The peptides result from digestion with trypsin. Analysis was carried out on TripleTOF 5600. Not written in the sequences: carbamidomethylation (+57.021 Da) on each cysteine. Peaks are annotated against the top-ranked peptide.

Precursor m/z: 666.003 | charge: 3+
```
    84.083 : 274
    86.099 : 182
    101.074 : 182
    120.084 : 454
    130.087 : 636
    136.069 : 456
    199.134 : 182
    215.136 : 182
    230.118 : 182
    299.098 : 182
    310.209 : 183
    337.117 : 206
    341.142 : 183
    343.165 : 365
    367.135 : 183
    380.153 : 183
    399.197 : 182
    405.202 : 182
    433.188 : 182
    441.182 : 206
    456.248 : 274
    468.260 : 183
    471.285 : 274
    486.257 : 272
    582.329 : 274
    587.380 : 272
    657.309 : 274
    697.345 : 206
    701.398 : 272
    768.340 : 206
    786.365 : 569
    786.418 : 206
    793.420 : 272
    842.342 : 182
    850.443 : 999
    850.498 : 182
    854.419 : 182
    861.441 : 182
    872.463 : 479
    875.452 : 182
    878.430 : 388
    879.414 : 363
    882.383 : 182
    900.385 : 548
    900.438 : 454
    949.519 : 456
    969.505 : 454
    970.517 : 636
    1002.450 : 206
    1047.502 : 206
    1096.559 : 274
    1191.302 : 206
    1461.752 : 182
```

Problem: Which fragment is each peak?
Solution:
y(3) +TER 405.202
y(7) 850.443
y(8) +V 949.519
y(9) +F 1096.559
b(3) +[Dimethyl]-EQG 343.165
b(4) +L 456.248
b(6) +NS 657.309
b(7) +E 786.365
b(7)-H2O 768.340
b(8)-H2O 882.383
a(1) 130.087
imm L/I 86.099

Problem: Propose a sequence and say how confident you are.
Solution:
#1 [Dimethyl]-EQGLNSENFVAFNLTER (fairly high)

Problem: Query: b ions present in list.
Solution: b3, b4, b6 and b7.

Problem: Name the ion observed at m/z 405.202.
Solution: Identity of m/z 405.202: y(3) - the last 3 residues (TER), charge 1+.